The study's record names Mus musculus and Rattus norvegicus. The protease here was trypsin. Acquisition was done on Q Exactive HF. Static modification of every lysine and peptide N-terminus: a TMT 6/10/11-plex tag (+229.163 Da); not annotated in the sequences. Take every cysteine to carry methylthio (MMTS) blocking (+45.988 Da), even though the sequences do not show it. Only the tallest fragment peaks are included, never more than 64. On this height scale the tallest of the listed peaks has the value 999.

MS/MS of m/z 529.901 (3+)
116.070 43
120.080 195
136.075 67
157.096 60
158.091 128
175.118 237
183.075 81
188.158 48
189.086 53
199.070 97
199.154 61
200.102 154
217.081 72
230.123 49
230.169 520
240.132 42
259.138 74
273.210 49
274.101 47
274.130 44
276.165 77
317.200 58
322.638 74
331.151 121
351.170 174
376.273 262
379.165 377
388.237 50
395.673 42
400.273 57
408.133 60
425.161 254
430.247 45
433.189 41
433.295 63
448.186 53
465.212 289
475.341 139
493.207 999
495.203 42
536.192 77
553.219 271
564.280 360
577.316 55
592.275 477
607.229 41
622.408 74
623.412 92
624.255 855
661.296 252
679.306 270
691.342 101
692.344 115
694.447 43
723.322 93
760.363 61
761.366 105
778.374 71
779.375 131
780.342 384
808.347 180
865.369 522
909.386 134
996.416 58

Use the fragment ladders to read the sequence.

The 3+ precursor at m/z 529.901 corresponds to a neutral mass of 1586.681 Da.

y series, reading in from the C-terminus, initial value water plus a proton (19.018):
y1 175.118: +156.100 = R
y2 276.165: +101.047 = T
y3 425.161: +148.996 = C(+45.99)
y4 553.219: +128.058 = Q
y5 624.255: +71.036 = A
y6 723.322: +99.067 = V
y7 780.342: +57.020 = G
y8 909.386: +129.044 = E
y9 996.416: +87.030 = S
Taking the last y ion from MH+ leaves 591.27 = a gap, left open

b ions: N-terminus first, starting mass one proton (1.007):
b1 379.165: +378.158 = C(+45.99) with the terminal +229.16
b2 493.207: +114.042 = N
b3 592.275: +99.068 = V
b4 679.306: +87.031 = S
b5 808.347: +129.041 = E
b6 865.369: +57.022 = G

The matching peptide is CNVSEGVAQCTR; 1586.688 Da is its calculated mass.

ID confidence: 0.99
Assigned peaks:
| m/z | ion |
|---|---|
| 175.118 | y(1) |
| 276.165 | y(2) |
| 425.161 | y(3) |
| 553.219 | y(4) |
| 624.255 | y(5) |
| 723.322 | y(6) |
| 780.342 | y(7) |
| 909.386 | y(8) |
| 996.416 | y(9) |
| 379.165 | b(1) |
| 493.207 | b(2) |
| 592.275 | b(3) |
| 679.306 | b(4) |
| 808.347 | b(5) |
| 865.369 | b(6) |
| 158.091 | y(1)-NH3 |
| 259.138 | y(2)-NH3 |
| 408.133 | y(3)-NH3 |
| 536.192 | y(4)-NH3 |
| 607.229 | y(5)-NH3 |
| 661.296 | b(4)-H2O |
| 351.170 | a(1) |
| 465.212 | a(2) |
| 564.280 | a(3) |
| 157.096 | internal GV |
| 189.086 | internal SE-CO |
| 199.070 | internal SE-H2O |
| 200.102 | internal AQ |
| 217.081 | internal SE |
| 274.101 | internal SEG |
| 230.169 | cleaved tag |